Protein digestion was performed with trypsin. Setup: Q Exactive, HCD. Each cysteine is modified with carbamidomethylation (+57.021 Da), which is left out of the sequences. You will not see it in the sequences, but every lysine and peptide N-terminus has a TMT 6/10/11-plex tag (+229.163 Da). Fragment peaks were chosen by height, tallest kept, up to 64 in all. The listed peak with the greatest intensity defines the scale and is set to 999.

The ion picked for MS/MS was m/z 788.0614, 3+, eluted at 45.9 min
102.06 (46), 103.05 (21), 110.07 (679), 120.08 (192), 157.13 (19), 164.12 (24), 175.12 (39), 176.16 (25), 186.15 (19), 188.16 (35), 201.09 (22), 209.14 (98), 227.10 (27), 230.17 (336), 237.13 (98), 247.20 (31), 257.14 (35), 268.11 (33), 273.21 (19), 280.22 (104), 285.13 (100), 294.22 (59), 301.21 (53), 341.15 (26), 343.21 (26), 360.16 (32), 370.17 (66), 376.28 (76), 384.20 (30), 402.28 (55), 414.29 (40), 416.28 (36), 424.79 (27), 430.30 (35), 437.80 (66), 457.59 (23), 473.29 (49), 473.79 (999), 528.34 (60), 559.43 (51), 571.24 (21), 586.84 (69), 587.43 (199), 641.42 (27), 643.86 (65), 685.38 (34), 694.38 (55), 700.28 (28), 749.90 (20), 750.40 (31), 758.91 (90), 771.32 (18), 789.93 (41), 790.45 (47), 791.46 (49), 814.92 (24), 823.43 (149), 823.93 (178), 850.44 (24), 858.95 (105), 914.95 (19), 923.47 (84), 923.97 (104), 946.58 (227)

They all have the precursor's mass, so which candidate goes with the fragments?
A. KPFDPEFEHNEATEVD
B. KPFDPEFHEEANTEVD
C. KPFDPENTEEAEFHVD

It is C, KPFDPENTEEAEFHVD. Matching b and y ions: 8 for A, 6 for B and 13 for C.

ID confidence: 99%
Identified fragments: 102.06 Imm-E; 110.07 Imm-H; 120.08 Imm-F; 201.09 internal EA; 209.14 internal HV-28; 227.10 internal PE; 230.17 whole tag; 237.13 internal HV; 257.14 internal FH-28; 285.13 internal FH; 294.22 b1^2+; 341.15 internal PEN; 360.16 internal PFD; 370.17 y3; 384.20 internal FHV; 416.28 b3^2+; 473.79 b4^2+; 559.43 a1; 571.24 internal PENTE; 586.84 b6^2+; 587.43 b1; 643.86 b7^2+; 685.38 b8-18^2+; 694.38 b8^2+; 700.28 y12-17^2+; 749.90 b9-18^2+; 750.40 b9-17^2+; 758.91 b9^2+; 814.92 b10-17^2+; 823.43 b10^2+; 823.93 b10^2+ 13C; 850.44 b11-17^2+; 858.95 b11^2+; 914.95 b12-17^2+; 923.47 b12^2+; 923.97 b12^2+ 13C; 946.58 b4